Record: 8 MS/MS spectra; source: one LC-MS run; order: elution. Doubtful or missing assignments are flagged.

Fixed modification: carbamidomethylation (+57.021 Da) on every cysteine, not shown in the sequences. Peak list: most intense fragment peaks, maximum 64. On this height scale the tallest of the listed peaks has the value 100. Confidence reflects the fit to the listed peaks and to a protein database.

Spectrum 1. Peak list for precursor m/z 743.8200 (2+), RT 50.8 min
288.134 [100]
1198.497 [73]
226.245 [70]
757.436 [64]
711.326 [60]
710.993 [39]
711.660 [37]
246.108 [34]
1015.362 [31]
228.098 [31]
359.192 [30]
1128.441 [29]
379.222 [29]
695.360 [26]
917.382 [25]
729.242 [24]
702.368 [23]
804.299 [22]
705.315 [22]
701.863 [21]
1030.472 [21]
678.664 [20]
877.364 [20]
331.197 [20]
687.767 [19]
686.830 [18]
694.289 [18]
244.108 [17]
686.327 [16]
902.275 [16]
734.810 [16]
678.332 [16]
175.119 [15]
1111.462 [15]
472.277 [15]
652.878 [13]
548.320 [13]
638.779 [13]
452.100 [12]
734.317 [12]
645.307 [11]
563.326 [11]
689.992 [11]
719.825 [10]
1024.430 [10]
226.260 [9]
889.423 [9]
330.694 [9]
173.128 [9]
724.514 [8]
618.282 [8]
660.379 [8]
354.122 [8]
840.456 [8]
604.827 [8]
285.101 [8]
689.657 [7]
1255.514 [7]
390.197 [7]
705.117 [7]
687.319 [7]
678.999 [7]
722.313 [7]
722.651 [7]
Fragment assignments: y4 (390.197) | y8 (902.275) | y9 (1015.362) | y10 (1128.441) | b3 (246.108) | b4 (359.192) | b5 (472.277) | y8-H3PO4 (804.299) | y9-H3PO4 (917.382) | y10-H3PO4 (1030.472) | b3-H2O (228.098) | a4 (331.197) | precursor-H2O(2+) (734.810)
Putative IDs:
* SSAIIIDS(ph)DDGEGK (90%)
Elemental formula: C57H96N15O29P
Theoretical neutral mass: 1485.6236 Da

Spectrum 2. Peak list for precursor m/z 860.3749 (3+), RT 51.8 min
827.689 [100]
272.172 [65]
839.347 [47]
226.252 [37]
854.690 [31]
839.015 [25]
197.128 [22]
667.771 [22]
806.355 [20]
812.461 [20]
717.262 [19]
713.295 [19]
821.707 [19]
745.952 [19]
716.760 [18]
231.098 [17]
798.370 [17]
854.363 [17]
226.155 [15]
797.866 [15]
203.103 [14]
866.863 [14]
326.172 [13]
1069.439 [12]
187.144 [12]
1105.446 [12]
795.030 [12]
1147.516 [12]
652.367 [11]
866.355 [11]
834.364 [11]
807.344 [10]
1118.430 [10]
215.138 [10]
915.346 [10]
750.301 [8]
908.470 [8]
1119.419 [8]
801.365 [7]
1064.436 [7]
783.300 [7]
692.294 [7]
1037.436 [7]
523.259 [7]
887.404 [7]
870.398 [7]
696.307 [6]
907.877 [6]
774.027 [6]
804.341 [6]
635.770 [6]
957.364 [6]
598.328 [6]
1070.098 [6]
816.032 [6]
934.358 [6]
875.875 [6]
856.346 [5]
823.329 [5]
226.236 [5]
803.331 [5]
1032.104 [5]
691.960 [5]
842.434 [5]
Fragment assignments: y8 (908.470) | y9(2+) (523.259) | y14(2+) (797.866) | y16-H3PO4(2+) (875.875) | b8-NH3 (801.365) | b9-H3PO4 (887.404) | b10-H2O (1064.436) | precursor-H2O(3+) (854.363) | precursor-NH3(3+) (854.690) | y14(2+) 13C (798.370)
Putative IDs:
* KVESSAESS(ph)PSSYDHTNGNFLSR (45%)

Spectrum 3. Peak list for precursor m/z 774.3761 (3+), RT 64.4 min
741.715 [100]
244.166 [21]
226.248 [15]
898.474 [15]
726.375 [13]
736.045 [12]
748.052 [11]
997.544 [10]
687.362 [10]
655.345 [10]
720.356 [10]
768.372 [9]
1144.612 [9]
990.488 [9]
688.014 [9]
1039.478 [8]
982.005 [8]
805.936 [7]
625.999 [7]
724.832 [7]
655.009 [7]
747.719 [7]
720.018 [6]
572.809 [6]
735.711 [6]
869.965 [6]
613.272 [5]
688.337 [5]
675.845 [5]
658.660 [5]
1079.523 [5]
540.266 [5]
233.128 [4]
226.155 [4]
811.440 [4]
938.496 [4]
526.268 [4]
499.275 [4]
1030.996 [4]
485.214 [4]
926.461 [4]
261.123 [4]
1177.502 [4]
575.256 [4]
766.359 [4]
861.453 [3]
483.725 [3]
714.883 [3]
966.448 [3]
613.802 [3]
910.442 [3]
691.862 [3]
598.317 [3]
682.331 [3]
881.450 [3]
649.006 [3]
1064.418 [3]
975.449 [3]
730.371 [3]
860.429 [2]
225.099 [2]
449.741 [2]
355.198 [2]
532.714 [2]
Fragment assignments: y2 (244.166) | y5 (598.317) | y7 (811.440) | y8 (898.474) | y8(2+) (449.741) | y9 (997.544) | y9(2+) (499.275) | y10 (1144.612) | y10(2+) (572.809) | y13(2+) (714.883) | y17(3+) (658.660) | y18(2+) (1030.996) | y19(2+) (1079.523) | y19(3+) (720.018) | b2 (261.123) | b4 (485.214) | b5 (613.272) | b9 (1064.418) | b9(2+) (532.714) | b10 (1177.502) | b17(2+) (975.449) | b18(2+) (1039.478) | y2-H2O (226.155) | y3-NH3 (355.198) | y8-NH3 (881.450) | y15-H3PO4(2+) (805.936) | y16-H3PO4(2+) (869.965) | y16-NH3(2+) (910.442) | y17-H3PO4(2+) (938.496) | y18-H3PO4(2+) (982.005) | b9-H3PO4 (966.448) | b9-H3PO4(2+) (483.725) | b10-H3PO4(2+) (540.266) | b11-H3PO4(2+) (613.802) | b17-H3PO4(2+) (926.461) | b18-H3PO4(2+) (990.488) | a2 (233.128) | precursor-H3PO4(3+) (741.715) | precursor-H2O(3+) (768.372) | SH internal (225.099) | y19(3+) 13C (720.356)
Putative IDs:
* YPSHQLS(ph)NGLFVSGRPEQPK (99%)
Elemental formula: C100H154N29O33P
Theoretical neutral mass: 2320.1001 Da

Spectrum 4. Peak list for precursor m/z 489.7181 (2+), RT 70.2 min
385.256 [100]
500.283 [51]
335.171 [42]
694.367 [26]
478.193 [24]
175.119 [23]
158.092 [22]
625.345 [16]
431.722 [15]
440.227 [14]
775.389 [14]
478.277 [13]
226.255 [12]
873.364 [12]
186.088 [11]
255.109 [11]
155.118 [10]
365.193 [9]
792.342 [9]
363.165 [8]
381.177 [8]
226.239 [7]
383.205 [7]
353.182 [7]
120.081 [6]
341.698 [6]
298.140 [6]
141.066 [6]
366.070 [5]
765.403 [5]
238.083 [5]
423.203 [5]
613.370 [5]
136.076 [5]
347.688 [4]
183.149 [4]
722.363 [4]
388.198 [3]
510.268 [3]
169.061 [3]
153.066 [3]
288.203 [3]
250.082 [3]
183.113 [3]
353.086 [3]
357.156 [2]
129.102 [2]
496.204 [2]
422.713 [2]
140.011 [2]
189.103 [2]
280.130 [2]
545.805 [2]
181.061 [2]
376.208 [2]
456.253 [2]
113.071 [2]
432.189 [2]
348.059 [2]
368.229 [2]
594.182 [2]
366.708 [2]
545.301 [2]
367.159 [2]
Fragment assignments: y1 (175.119) | y2 (288.203) | y3 (385.256) | y4 (500.283) | y5 (613.370) | b3 (366.070) | b5 (594.182) | y1-NH3 (158.092) | y3-NH3 (368.229) | y6-H3PO4(2+) (341.698) | b2-H2O (181.061) | b3-H2O (348.059) | b4-H3PO4 (381.177) | b5-H3PO4 (496.204)
Putative IDs:
* (pyro)-QSS(ph)LDPIR (50%)
* (pyro)-QS(ph)SLDPIR (50%)
The doubt is over which residue is modified.

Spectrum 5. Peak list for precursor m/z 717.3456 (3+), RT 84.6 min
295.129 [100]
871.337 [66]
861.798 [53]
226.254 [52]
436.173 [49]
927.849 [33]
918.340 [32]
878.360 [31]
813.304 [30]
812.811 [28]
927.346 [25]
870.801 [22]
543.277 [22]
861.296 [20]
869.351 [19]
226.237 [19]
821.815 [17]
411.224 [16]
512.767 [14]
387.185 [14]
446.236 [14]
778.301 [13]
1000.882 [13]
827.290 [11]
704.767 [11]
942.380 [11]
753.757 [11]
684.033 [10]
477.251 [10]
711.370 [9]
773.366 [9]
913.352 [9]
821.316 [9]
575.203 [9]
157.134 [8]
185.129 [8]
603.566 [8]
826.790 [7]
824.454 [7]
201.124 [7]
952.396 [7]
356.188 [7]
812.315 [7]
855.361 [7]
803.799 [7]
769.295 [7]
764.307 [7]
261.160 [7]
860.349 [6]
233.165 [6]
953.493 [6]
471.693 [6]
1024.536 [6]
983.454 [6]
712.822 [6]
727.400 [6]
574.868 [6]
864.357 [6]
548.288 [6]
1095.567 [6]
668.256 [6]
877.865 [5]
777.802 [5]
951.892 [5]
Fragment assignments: y4 (446.236) | y7 (871.337) | y7(2+) (436.173) | y8 (942.380) | y8(2+) (471.693) | y19(2+) (983.454) | b2 (185.129) | b8 (727.400) | b9 (824.454) | y7-H3PO4 (773.366) | y7-H3PO4(2+) (387.185) | a2 (157.134) | PALE internal (411.224) | PSTSAV internal (543.277)
Putative IDs:
* ALPSTSAVPALEAAPM(ox)T(ph)PSSR (85%)
Elemental formula: C88H149N24O34PS
Theoretical neutral mass: 2149.0126 Da

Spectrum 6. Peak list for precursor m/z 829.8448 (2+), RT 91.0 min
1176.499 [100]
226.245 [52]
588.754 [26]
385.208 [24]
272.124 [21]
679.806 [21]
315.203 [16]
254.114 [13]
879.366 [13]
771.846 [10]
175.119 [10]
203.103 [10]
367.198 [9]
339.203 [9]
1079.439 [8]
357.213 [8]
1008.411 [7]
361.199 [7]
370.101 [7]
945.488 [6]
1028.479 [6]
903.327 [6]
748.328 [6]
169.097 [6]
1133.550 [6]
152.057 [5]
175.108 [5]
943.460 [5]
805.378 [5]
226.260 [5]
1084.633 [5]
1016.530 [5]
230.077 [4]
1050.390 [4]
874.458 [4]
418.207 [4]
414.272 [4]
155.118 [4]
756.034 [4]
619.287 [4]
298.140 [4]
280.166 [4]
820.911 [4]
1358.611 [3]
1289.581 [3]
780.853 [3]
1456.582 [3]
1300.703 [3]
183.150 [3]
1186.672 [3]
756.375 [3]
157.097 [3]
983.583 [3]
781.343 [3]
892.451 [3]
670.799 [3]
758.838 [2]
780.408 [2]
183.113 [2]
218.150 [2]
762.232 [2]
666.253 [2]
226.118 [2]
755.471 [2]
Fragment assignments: y1 (175.119) | y2 (361.199) | y4 (619.287) | y5 (748.328) | y6 (879.366) | y7 (1008.411) | y8 (1079.439) | y9 (1176.499) | y9(2+) (588.754) | y10 (1289.581) | y11 (1456.582) | b2 (203.103) | b3 (370.101) | y11-H3PO4 (1358.611) | y11-H3PO4(2+) (679.806) | b3-H3PO4 (272.124) | b4-H3PO4 (385.208) | a2 (175.108) | precursor-H3PO4(2+) (780.853) | PA internal (169.097) | PAE internal (298.140)
Putative IDs:
* TTS(ph)LPAEMEEEWR (99%)
Elemental formula: C67H104N17O28PS
Theoretical neutral mass: 1657.6695 Da
Species: Arabidopsis thaliana

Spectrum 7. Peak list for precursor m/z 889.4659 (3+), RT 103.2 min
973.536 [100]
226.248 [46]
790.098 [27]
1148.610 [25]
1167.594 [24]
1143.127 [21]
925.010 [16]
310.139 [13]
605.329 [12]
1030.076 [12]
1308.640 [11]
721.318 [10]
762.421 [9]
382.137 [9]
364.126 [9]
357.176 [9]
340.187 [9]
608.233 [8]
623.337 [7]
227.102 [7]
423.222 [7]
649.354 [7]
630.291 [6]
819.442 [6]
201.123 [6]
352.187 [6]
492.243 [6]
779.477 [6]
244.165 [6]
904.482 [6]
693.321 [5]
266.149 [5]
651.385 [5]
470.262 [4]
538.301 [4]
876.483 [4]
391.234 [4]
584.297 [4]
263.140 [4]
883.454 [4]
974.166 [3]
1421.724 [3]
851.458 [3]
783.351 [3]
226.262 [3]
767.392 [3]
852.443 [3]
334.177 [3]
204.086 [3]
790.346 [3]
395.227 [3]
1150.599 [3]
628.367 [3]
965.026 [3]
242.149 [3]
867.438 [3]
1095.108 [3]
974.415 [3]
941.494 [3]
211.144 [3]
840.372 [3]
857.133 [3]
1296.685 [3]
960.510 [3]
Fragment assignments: y2 (244.165) | y6 (628.367) | y9 (941.494) | y11 (1167.594) | y11(2+) (584.297) | y16(2+) (876.483) | y17(2+) (925.010) | y18(2+) (973.536) | y19(2+) (1030.076) | y21(2+) (1143.127) | y21(3+) (762.421) | b2 (201.123) | b3 (382.137) | b5 (608.233) | b6 (721.318) | y15-NH3(2+) (819.442) | y18-NH3(2+) (965.026) | b3-H2O (364.126) | b6-H3PO4 (623.337) | a6 (693.321) | precursor-H2O(3+) (883.454) | LP internal (211.144) | PE internal (227.102) | PEL internal (340.187) | PPPV internal (391.234) | PEPV internal (423.222) | PPPVF internal (538.301) | PPPVFI internal (651.385)
Putative IDs:
* IST(ph)PELPPPVFIKPESPEPVSTPK (85%)
* IS(ph)TPELPPPVFIKPESPEPVSTPK (5%)
The doubt is over which residue is modified.
Elemental formula: C121H193N26O39P
Theoretical neutral mass: 2665.3656 Da
Species: Arabidopsis thaliana

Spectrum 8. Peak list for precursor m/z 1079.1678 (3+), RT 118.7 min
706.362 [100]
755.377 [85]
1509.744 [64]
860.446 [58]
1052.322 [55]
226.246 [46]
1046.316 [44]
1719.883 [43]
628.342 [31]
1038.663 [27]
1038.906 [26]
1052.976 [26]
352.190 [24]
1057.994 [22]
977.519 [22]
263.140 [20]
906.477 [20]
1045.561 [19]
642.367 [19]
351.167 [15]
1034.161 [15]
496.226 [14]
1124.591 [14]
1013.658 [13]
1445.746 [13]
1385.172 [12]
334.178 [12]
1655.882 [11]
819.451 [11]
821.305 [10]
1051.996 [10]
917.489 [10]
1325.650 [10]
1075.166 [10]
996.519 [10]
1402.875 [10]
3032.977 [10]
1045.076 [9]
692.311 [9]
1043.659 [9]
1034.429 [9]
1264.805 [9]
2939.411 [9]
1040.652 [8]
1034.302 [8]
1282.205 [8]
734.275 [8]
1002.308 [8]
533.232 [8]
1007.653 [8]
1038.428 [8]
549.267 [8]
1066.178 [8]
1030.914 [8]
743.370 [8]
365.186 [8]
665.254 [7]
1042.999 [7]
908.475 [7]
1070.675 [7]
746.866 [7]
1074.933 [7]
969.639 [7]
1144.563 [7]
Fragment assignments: y3 (365.186) | y4 (496.226) | y6 (706.362) | y7 (819.451) | y8 (906.477) | y9 (977.519) | y10 (1124.591) | y12 (1325.650) | y14 (1509.744) | y14(2+) (755.377) | y16 (1719.883) | y16(2+) (860.446) | y27(2+) (1385.172) | b6 (665.254) | y6-CH4SO (642.367) | y14-CH4SO (1445.746) | y14-NH3(2+) (746.866) | y16-CH4SO (1655.882) | y17-NH3(2+) (908.475) | b7-H2O (734.275) | b8-H2O (821.305) | PSSNF internal (533.232)
Putative IDs:
* (ac)-AVSS(ph)PTSSSSSSESLPLPSSNFASLPIMAM(ox)K (80%)
* (ac)-AVS(ph)SPTSSSSSSESLPLPSSNFASLPIMAM(ox)K (5%)
The doubt is over which residue is modified.

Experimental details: The biological source of the sample is Arabidopsis thaliana. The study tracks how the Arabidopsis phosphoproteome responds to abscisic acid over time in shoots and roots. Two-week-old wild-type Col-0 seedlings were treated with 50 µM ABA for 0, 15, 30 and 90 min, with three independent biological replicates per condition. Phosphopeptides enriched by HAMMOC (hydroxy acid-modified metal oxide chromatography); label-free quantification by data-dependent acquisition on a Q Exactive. enzyme=trypsin. These are HCD spectra acquired on Q Exactive.